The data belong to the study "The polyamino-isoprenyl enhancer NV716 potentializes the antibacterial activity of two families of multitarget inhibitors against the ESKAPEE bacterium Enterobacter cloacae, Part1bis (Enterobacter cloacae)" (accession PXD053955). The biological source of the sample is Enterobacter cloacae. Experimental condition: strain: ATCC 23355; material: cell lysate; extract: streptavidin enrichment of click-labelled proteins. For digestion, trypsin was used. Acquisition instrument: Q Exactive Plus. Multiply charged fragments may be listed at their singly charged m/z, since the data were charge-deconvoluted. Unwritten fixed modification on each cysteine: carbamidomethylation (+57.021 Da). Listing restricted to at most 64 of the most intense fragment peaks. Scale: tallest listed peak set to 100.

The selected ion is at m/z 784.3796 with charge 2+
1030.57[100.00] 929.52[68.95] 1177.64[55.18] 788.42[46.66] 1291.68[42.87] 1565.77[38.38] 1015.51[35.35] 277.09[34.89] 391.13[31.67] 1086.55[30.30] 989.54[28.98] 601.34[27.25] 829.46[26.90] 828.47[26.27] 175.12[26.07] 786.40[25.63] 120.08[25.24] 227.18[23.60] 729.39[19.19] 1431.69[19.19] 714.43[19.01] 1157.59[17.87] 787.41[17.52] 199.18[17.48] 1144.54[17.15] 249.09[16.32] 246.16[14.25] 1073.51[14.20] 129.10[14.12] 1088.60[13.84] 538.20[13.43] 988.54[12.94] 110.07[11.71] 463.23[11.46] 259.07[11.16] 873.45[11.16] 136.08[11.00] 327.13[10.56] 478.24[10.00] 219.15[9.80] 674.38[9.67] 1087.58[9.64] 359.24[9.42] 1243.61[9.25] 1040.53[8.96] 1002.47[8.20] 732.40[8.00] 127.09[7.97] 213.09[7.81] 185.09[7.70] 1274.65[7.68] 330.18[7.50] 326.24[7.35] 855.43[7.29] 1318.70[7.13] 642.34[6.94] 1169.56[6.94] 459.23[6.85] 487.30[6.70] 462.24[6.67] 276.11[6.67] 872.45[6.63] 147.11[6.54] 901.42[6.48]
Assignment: M[+15.9949]ENFTTNLNQLAR (confidence 99%)
Modified residues: oxidation on M1
Calculated monoisotopic mass: 1566.7460 Da
Bond coverage: 11 of 12
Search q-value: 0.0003
Order taken from the database: M1-E2
Ion assignments: 175.12 [y1], 246.16 [y2], 359.24 [y3], 487.30 [y4], 601.34 [y5], 714.43 [y6], 828.47 [y7], 929.52 [y8], 1030.57 [y9], 1177.64 [y10], 1291.68 [y11], 277.09 [b2], 391.13 [b3], 538.20 [b4], 1274.65 [y11-NH3], 213.09 [b2-CH4SO], 259.07 [b2-H2O], 327.13 [b3-CH4SO], 249.09 [a2], 120.08 [imm. F]